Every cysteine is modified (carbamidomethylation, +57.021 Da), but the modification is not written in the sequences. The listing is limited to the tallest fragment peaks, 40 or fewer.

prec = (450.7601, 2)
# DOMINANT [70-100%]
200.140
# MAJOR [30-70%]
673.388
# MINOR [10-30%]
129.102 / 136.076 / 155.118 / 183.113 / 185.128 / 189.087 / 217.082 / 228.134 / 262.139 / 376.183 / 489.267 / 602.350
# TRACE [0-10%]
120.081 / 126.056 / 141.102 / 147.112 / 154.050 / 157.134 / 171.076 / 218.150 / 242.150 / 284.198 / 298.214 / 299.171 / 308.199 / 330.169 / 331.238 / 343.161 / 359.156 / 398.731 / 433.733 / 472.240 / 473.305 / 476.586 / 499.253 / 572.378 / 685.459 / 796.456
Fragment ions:
147.112,y1 +K
262.139,y2 +D
376.183,y3 +N
489.267,y4 +L
602.350,y5 +L
673.388,y6 +A
228.134,b2 +QV
299.171,b3 +A
129.102,y1-H2O
359.156,y3-NH3
472.240,y4-NH3
200.140,a2
157.134,internal-AL-CO
185.128,internal-AL
284.198,internal-VAL
298.214,internal-ALL
343.161,internal-LND
Putative peptide: QVALLNDK, probability 70%; alternatively NIAILNDK, probability 20%

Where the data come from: The proteins were cleaved with trypsin. Instrument: Orbitrap Fusion Lumos; fragmentation: HCD.